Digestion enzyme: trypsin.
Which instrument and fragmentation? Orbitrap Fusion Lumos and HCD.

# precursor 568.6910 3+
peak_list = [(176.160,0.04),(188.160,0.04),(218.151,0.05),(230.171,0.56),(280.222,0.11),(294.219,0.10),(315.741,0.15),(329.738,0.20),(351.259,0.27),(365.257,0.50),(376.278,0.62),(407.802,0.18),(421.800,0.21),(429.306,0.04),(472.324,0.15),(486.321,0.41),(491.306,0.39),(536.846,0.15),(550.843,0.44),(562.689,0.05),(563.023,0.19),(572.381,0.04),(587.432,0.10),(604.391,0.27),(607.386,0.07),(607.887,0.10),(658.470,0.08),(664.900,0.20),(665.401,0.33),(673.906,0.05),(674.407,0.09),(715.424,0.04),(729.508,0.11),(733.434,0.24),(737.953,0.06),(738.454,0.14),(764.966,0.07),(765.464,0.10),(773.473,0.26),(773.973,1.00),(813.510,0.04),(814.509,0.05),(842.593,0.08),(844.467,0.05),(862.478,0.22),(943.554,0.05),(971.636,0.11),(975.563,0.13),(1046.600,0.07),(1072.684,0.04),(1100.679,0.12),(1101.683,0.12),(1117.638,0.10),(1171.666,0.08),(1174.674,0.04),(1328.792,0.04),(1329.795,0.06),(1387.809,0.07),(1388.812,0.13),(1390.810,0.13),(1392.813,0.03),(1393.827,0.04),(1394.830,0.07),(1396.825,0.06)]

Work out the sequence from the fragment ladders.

Neutral mass 1703.051 Da (precursor m/z 568.6910, 3+).

y ladder (C-terminus first), start = water + proton (19.018):
y1 376.278: +357.260 = K(+229.16)
y2 491.306: +115.028 = D
y3 604.391: +113.085 = L/I
y4 733.434: +129.043 = E
y5 862.478: +129.044 = E
y6 975.563: +113.085 = L/I
y7 1046.600: +71.037 = A
y8 1117.638: +71.038 = A
Going from the last y ion to the whole peptide (MH+): 586.42 = K(+229.16) with the terminal +229.16

b ions read from the N-terminal end; the starting point is a proton (1.007):
b1 587.432: +586.425 = K(+229.16) with the terminal +229.16
b2 658.470: +71.038 = A
b3 729.508: +71.038 = A
b4 842.593: +113.085 = L/I
b5 971.636: +129.043 = E
b6 1100.679: +129.043 = E
b8 1328.792: +228.113 = maybe D + L/I, or E + V, or M + P; order not shown
Last b ion to whole peptide (MH+, less water): 357.26 = K(+229.16)

(tmt)-K(tmt)AALEEIDK(tmt), calculated mass 1703.044 Da, is the peptide that was matched. Note that the steps do not separate L from I.

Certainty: 99%
Explained peaks: 230.171 [cleaved tag] | 294.219 [b1²⁺] | 329.738 [b2²⁺] | 365.257 [b3²⁺] | 376.278 [y1] | 421.800 [b4²⁺] | 486.321 [b5²⁺] | 491.306 [y2] | 550.843 [b6²⁺] | 562.689 [prec-H2O³⁺] | 587.432 [b1] | 604.391 [y3] | 607.386 [b7²⁺] | 607.887 [b7²⁺+i] | 658.470 [b2] | 664.900 [b8²⁺] | 715.424 [y4-H2O] | 729.508 [b3] | 733.434 [y4] | 842.593 [b4] | 844.467 [y5-H2O] | 862.478 [y5] | 971.636 [b5] | 975.563 [y6] | 1046.600 [y7] | 1072.684 [a6] | 1100.679 [b6] | 1101.683 [b6+i] | 1117.638 [y8] | 1328.792 [b8] | 1329.795 [b8+i]